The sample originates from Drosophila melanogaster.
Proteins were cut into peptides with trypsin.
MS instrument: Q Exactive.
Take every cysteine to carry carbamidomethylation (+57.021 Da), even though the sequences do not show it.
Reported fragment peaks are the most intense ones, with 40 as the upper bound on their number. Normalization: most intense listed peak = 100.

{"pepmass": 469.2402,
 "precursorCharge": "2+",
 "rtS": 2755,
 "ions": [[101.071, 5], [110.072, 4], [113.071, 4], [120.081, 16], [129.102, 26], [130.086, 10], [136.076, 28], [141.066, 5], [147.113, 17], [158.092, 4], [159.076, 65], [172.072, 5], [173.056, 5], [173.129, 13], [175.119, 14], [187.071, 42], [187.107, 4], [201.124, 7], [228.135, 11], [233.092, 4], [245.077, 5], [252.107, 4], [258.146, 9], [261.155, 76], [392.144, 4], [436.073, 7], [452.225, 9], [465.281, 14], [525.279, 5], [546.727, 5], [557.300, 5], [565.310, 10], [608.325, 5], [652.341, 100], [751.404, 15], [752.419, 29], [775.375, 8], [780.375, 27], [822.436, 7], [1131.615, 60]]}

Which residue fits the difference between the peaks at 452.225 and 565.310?
The gap comes to 113.085. The residue that fits is leucine or isoleucine (L/I), residue mass 113.084.

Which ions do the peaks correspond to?
175.119 y1 +R, 452.225 y3 +NY, 565.310 y4 +I, 652.341 y5 +S, 751.404 y6 +V, 187.071 b2 +DA, 158.092 y1-NH3, 159.076 a2, 258.146 a3, 173.129 internal SI-CO, 187.107 internal VS, 201.124 internal SI, 228.135 internal IN, 136.076 imm(Y)

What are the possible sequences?
1) DAVSINYR (confidence 0.99)

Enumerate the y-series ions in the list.
y1, y3, y4, y5 and y6.